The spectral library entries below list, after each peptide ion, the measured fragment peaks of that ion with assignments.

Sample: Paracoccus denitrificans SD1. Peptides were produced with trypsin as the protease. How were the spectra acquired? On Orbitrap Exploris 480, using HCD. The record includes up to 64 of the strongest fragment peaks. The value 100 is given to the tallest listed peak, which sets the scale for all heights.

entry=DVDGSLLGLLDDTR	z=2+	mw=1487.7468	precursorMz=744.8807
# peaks
(110.0714,3%)
(120.0809,9%)
(136.0759,9%)
(143.1182,3%) int LG-28
(171.1124,4%) int LG
(173.0560,2%) int DG
(175.1189,10%) y1
(183.1490,7%)
(187.1077,44%) a2
(199.1078,3%)
(201.1232,3%) int SL
(211.1436,5%)
(215.1025,18%) b2
(216.0989,3%)
(229.1182,3%) int LD
(240.1345,3%) int GSL-18
(242.0768,5%) int DGS-18
(258.1447,3%) int GSL
(260.0870,9%) int DGS
(276.1661,38%) y2
(300.1187,3%)
(329.1835,2%)
(330.1287,6%) b3
(355.1608,8%)
(357.1032,3%)
(373.1735,5%) int DGSL
(375.1139,3%)
(387.1493,7%) b4
(391.1931,9%) y3
(446.1896,3%) a5
(456.1719,12%) b5-18
(468.2460,3%)
(470.1876,5%)
(474.1819,7%) b5
(486.2562,4%)
(488.1979,4%)
(505.2519,2%)
(506.2202,12%) y4
(524.2354,4%)
(525.2645,2%)
(532.2650,3%)
(541.2648,5%)
(542.2491,3%)
(551.2461,3%)
(559.2694,4%) a6
(569.2560,12%) b6-18
(587.2706,8%) b6
(619.3040,21%) y5
(659.3462,6%)
(700.3502,4%) b7
(705.3384,5%)
(732.3913,10%) y6
(747.3775,3%)
(772.4159,4%)
(789.4092,100%) y7
(818.4177,3%)
(902.4929,51%) y8
(1015.5804,22%) y9
(1063.5286,6%)
(1069.5966,5%)
(1102.6086,8%) y10
(1114.5150,3%)
(1159.6324,14%) y11
(1274.6565,17%) y12
Confidence: almost certain

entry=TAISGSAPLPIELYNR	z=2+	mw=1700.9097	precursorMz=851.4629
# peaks
(120.0809,5%)
(123.8391,2%)
(123.8483,6%)
(123.9591,2%)
(129.1024,4%)
(136.0756,7%) imm. Y
(143.1180,2%)
(145.0968,9%) a2
(157.1335,5%) int AI-28
(171.1125,5%)
(173.0921,25%) b2
(175.1192,9%) y1
(183.1492,4%) int PL-28
(185.1286,6%) int AI
(199.1077,4%)
(201.1235,8%) int IS
(211.1438,6%) int PL
(215.1400,2%)
(241.1550,4%)
(253.0927,2%)
(256.1656,5%)
(285.1202,7%)
(286.1761,12%) b3
(299.1342,5%)
(303.1288,2%) int SGSA
(313.1504,5%) int GSAP
(355.1987,4%) b4-18
(368.1563,5%)
(373.2086,7%) b4
(386.1677,6%)
(404.1821,4%)
(426.2329,2%)
(439.1916,10%)
(452.2238,5%) y3
(452.7485,3%)
(457.2037,14%)
(475.2162,6%)
(481.2428,2%)
(495.2572,2%)
(499.2556,5%) b6-18
(525.2649,2%)
(543.2816,2%)
(552.2800,5%)
(557.8155,5%) y9^2+
(565.3102,7%) y4
(570.2872,9%) b7-18
(588.2969,6%) b7
(599.2894,2%)
(608.2947,4%)
(608.7980,4%)
(618.3090,15%)
(694.3531,2%) y5
(733.3305,2%)
(815.3624,2%)
(904.4878,41%) y7
(1017.5556,2%)
(1097.5988,2%) y9-17
(1114.6252,100%) y9
(1185.6617,15%) y10
(1215.5701,4%)
(1216.5936,5%)
(1272.6948,10%) y11
(1329.7142,17%) y12
(1416.7472,25%) y13
Confidence: almost certain

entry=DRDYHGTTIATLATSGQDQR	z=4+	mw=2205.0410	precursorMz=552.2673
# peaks
(175.1189,13%) y1
(186.1235,6%)
(189.0868,5%) int TS
(199.1805,14%)
(227.1750,4%)
(244.0920,7%) int QD
(268.1664,4%)
(271.1817,7%)
(286.1507,5%) y2-17
(303.1769,42%) y2
(318.0933,8%)
(330.1467,7%)
(344.1452,7%) b5^2+
(346.1840,8%)
(372.6557,4%) b6^2+
(387.1639,5%) b3
(396.1866,5%) y7^2+
(411.1980,4%) b11^3+
(418.2036,7%) y3
(423.1812,7%) b7^2+
(438.2279,4%)
(459.2674,5%)
(464.6980,21%) b8-18^2+
(473.7042,19%) b8^2+
(503.2928,8%)
(513.5905,5%)
(516.2496,13%)
(521.2395,14%) b9-18^2+
(530.2464,23%) b9^2+
(542.6008,5%)
(543.2789,6%)
(546.2627,15%) y4
(548.2639,5%)
(556.7570,4%) b10-18^2+
(565.7645,34%) b10^2+
(585.2697,4%) y5-18
(588.3483,7%)
(594.2750,6%)
(596.3259,5%)
(598.2740,7%)
(602.3605,6%)
(603.2838,44%) y5
(607.2833,100%) b11-18^2+
(616.2896,32%) b11^2+
(649.8237,4%)
(656.8414,15%)
(663.8236,15%) b12-18^2+
(673.4031,5%)
(677.3255,11%)
(687.2828,7%) b5
(690.3153,43%) y6
(701.4301,5%)
(708.8492,4%)
(711.3538,5%)
(714.3536,7%)
(719.3681,4%)
(772.4700,4%)
(791.3620,31%) y7
(844.3914,12%) y8-18
(859.5023,8%)
(862.3999,14%) y8
(959.4680,21%)
(1058.4781,4%)
(1059.4764,4%) b9
Confidence: almost certain

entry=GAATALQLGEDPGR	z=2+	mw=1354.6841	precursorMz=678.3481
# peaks
(97.3638,4%)
(101.0713,6%) a2
(102.0555,5%) imm. E
(104.0532,18%)
(129.0659,10%) b2
(145.0973,4%) int AT-28
(155.0812,12%) int PG
(159.0916,12%)
(173.0919,13%) int AT
(175.0900,38%)
(175.1188,24%) y1
(200.1028,13%) b3
(201.0869,13%)
(203.0848,40%)
(226.1184,9%) int AAT-18
(242.1494,7%) int LQ
(244.1292,4%) int AAT
(256.1281,5%)
(258.1260,7%)
(272.1240,12%)
(283.1396,18%) b4-18
(301.1501,15%) b4
(309.1562,6%)
(313.1864,4%) int ALQ
(326.1819,5%)
(327.1667,4%)
(329.1927,100%) y3
(332.1273,34%)
(347.1682,5%)
(354.1772,25%) b5-18
(372.1872,17%) b5
(396.2244,7%)
(403.1636,16%)
(414.2346,4%) int TALQ
(422.2415,5%)
(440.2514,4%)
(444.2208,9%) y4
(457.2759,5%) a6
(467.2611,15%) b6-18
(485.2725,10%) b6
(510.2303,15%)
(544.2245,4%)
(563.3281,4%)
(573.2670,5%) y5
(589.2410,5%)
(595.3235,4%) b7-18
(613.3325,5%) b7
(630.2834,55%) y6
(639.2715,5%)
(696.2930,50%)
(726.4134,4%) b8
(743.3676,38%) y7
(767.3310,66%)
(853.4129,5%) y8-18
(854.4005,11%) y8-17
(871.4256,38%) y8
(949.4688,4%)
(953.4092,51%)
(984.5106,33%) y9
(1024.4460,32%)
(1055.5470,18%) y10
(1153.4889,16%)
(1156.5968,7%) y11
(1224.5314,7%)
Confidence: almost certain

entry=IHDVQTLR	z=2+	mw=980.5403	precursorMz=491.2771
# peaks
(69.2758,9%)
(69.2794,2%)
(70.0660,14%)
(71.8138,2%)
(72.0815,20%) imm. V
(74.0608,3%) imm. T
(81.2630,2%)
(81.2673,3%)
(84.0451,7%) imm. Q-17
(84.0813,4%)
(86.0970,37%) imm. L/I
(91.2028,2%)
(97.3617,3%)
(97.3671,3%)
(101.0711,3%) imm. Q
(102.0554,13%)
(110.0717,40%) imm. H
(120.0812,10%)
(127.0869,4%)
(129.0664,2%)
(129.1024,8%)
(130.0504,2%)
(130.0860,2%)
(136.0759,2%)
(147.1121,2%)
(158.0918,2%) y1-17
(159.0761,2%)
(166.0611,38%)
(171.1130,2%)
(173.0921,3%)
(173.1284,2%)
(174.0134,2%)
(175.1190,13%) y1
(201.0854,2%)
(201.1232,3%)
(223.1556,15%) a2
(234.1238,18%)
(251.1496,42%) b2
(253.0930,11%) int HD
(276.8655,2%)
(299.9677,2%)
(317.7791,2%)
(336.6130,2%)
(352.1624,2%) int HDV
(366.1774,8%) b3
(389.2493,4%) y3
(427.2476,3%)
(434.6758,2%)
(434.7353,100%) y7^2+
(517.3058,9%) y4
(616.3794,20%) y5
(731.4050,82%) y6
(868.4562,3%) y7
Confidence: almost certain